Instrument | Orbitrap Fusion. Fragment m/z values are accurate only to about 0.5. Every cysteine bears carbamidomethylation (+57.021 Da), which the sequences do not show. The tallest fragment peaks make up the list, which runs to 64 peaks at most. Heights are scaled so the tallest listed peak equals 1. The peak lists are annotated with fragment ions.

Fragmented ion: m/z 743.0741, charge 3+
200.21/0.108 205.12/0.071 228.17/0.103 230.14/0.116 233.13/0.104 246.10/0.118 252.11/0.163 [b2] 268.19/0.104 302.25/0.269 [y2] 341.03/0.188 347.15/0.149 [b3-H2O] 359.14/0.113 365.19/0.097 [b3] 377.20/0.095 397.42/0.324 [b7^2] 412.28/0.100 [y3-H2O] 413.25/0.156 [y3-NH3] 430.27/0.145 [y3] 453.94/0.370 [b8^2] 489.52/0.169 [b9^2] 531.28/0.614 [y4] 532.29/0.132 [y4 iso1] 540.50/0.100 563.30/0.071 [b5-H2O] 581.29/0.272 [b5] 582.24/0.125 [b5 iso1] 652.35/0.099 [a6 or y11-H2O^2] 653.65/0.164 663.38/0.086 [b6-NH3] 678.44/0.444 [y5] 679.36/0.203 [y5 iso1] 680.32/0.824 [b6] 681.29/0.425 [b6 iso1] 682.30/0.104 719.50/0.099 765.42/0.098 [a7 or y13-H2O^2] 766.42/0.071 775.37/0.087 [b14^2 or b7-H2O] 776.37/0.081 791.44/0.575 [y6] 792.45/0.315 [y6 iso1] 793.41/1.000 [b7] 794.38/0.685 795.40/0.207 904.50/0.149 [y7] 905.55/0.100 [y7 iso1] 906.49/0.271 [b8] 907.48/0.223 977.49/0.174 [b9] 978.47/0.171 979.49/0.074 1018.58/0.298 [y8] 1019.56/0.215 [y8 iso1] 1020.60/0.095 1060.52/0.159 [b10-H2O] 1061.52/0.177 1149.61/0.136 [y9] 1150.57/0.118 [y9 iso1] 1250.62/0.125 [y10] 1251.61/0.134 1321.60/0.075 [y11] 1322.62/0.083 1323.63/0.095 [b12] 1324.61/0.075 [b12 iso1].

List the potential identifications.
HNLSEVLLATMNILFTQFK[Label:13C(6)15N(2)] (prob. 0.99)

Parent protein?
Nuclear pore complex protein Nup93 (NUP93, Q8N1F7), residues 743 to 761.

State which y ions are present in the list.
y2, y3, y4, y5, y6, y7, y8, y9, y10 and y11.

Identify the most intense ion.
Peak at m/z 793.41, assigned b7: the first 7 residues (HNLSEVL), charge 1+.

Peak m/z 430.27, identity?
It is y3 at m/z 430.27: the last 3 residues (QFK), charge 1+.